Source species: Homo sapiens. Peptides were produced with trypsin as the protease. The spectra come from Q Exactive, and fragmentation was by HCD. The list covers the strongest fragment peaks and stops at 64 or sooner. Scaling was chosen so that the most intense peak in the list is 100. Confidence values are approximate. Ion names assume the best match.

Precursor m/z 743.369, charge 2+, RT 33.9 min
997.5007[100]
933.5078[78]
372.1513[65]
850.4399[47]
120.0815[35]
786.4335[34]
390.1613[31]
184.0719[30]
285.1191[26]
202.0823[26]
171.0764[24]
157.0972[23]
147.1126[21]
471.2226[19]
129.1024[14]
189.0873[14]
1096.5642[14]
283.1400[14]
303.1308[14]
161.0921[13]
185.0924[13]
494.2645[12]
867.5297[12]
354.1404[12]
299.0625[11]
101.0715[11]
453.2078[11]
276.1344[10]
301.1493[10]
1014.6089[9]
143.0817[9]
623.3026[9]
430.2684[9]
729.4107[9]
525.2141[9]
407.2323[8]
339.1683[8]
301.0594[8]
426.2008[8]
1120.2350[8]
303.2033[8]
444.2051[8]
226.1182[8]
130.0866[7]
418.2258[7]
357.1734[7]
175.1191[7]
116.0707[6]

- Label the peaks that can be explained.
  y1 = 147.1126, y3 = 407.2323, y4 = 494.2645, y5 = 623.3026, y8 = 850.4399, y9 = 997.5007, y10 = 1096.5642, b2 = 189.0873, b3 = 303.1308, b4 = 390.1613, y1-H2O = 129.1024, y1-NH3 = 130.0866, y4-CH4SO = 430.2684, y7-CH4SO = 729.4107, y8-CH4SO = 786.4335, y9-CH4SO = 933.5078, b2-H2O = 171.0764, b3-H2O = 285.1191, b4-H2O = 372.1513, b5-H2O = 471.2226, a2 = 161.0921, internal-NS-H2O = 184.0719, internal-NS = 202.0823, internal-NSV-H2O = 283.1400, internal-NSV = 301.1493, F immonium = 120.0815

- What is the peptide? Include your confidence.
  STNSVFGGLESM(ox)IK
Est. probability: 99%

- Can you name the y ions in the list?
  y1, y3, y4, y5, y8, y9 and y10.

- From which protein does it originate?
  Zinc finger C3H1 domain-containing protein (ZFC3H1, O60293), residues 726 to 739.

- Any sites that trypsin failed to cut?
  No site was missed.